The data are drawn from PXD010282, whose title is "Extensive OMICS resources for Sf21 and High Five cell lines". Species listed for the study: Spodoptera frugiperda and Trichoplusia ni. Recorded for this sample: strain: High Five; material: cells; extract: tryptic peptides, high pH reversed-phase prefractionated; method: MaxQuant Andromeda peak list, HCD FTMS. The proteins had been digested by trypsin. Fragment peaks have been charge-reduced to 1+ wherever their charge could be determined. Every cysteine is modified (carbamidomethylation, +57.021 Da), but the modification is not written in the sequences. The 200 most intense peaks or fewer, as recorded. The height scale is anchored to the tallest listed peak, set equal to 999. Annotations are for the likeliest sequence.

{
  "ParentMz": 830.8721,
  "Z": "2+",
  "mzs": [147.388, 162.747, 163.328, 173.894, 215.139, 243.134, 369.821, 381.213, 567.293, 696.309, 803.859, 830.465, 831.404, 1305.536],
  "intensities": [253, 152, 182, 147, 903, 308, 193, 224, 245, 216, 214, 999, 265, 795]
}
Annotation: 381.213 = y3 +FSK; 567.293 = y4 +W; 1305.536 = y10; 243.134 = b2 +EL; 215.139 = a2
Assignment: ELLSDDEYEWFSK
Match confidence: 90%
Matched intensity: 49% | Backbone bonds with an ion: 4 of 12 | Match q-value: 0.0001 | Neutral mass: 1659.730 Da